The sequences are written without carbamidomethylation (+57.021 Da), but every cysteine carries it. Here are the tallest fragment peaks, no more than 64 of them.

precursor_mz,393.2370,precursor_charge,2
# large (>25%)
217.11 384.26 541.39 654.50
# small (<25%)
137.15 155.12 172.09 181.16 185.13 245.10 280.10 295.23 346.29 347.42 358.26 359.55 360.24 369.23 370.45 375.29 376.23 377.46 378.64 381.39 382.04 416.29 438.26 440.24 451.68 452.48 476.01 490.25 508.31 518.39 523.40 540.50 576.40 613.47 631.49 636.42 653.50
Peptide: MLTTAIK(+8)
Certainty: 98%
Competing matches: none close
Formula: C28[13C]6H64N6[15N]2O10S
Calculated mass: 784.4608 Da
Matched intensity: 72%
Cleavages seen: 3 of 6
Protein: Small ribosomal subunit protein bS18 (rpsR, A6QE49)
Annotated peaks:
a2 217.11
b2 245.10
b3 346.29
p-H2O 2+ 384.26
y4 440.24
y5-H2O 523.40
y5 541.39
y6-H2O 636.42
y6 654.50

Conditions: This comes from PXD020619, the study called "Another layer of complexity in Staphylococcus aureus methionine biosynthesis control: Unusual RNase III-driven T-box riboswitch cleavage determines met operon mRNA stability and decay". The sample originates from Staphylococcus aureus subsp. aureus str. Newman. Protease: trypsin. Acquired with CID fragmentation. Fragment m/z values are accurate only to about 0.5.